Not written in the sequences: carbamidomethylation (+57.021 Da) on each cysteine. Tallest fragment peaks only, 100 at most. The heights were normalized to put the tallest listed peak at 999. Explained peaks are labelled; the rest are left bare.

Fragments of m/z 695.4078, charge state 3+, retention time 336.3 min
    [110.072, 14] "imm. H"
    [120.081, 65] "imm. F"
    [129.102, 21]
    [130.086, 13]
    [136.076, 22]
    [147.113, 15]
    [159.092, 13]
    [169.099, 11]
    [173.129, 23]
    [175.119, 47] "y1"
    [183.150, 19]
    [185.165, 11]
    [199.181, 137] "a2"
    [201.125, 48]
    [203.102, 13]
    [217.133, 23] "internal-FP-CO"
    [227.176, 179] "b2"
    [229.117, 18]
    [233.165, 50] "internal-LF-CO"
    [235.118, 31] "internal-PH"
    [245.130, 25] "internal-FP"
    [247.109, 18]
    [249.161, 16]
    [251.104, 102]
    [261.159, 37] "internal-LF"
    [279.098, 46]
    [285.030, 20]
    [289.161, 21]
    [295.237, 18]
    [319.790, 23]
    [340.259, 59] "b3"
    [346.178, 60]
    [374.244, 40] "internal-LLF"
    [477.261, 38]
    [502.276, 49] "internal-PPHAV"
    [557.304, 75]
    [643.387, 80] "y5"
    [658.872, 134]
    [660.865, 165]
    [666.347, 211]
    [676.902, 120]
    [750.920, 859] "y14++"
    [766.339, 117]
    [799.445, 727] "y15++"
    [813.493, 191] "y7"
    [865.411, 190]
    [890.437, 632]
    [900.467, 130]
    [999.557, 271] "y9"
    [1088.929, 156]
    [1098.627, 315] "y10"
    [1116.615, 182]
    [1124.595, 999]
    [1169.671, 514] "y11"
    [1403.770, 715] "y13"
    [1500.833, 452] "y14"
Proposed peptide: LLLFPPPHAVADAVQNILR [very strong]
Modifications: none; Precursor mass error: +3.5 ppm; Observed mass: 2083.202 Da; Order not fixed by the main ion series: P7-H8, A11-D12, A13-V14, Q15-L18

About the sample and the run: The study covers Homo sapiens and Toxoplasma gondii RH. Conditions of this sample: strain: RH AP2XII-1 mAID / AP2XI-2 mAID; material: infected human foreskin fibroblast cells; genotype: AP2XII-1 and AP2XI-2 conditional double knockdown (auxin-inducible degron); treatment: indole-3-acetic acid (AP2 depletion); time: 48 h; medium: DMEM with 10% fetal bovine serum. enzyme=trypsin. Instrument of acquisition: Q Exactive HF.